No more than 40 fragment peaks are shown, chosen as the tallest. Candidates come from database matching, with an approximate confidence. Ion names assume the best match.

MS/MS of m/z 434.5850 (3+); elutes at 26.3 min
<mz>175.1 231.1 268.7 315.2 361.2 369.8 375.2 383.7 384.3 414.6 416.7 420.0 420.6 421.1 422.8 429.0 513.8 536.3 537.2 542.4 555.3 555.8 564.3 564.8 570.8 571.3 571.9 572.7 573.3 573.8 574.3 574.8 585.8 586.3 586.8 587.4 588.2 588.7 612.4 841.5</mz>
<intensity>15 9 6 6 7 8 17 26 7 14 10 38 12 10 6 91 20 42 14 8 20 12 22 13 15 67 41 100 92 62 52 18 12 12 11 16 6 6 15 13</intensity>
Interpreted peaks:
175.1  y1 +R
536.3  y4 +PYT
268.7  y4^2
841.5  y7 +PAH
231.1  b1^2 +(+304.21)-R
315.2  b3^2 +PA
383.7  b4^2 +H
513.8  b6^2 +PY
564.3  b7^2 +T
612.4  b3-17
555.3  b7-18^2
429.0  prec-18^3
537.2  y4 M+1
Sequence: (+304.21)-RPAHPYTR
Confidence: 99%
Mods: a TMTpro tag on the N-terminus
Chemical formula: C52[13C]7H93N17[15N]2O14
Error: +0.5 ppm
Backbone bonds with an ion: 5 of 7
Neutral mass: 1300.733 Da

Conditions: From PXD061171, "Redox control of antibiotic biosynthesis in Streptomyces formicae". The sample was taken from Streptomyces formicae. Experimental condition: material: whole-cell biomass; medium: SFM agar; time: 5 days growth. The peptides result from digestion with trypsin. How were the spectra acquired? On Orbitrap Eclipse, using CID. MS2 resolution: low (0.5 m/z tolerance).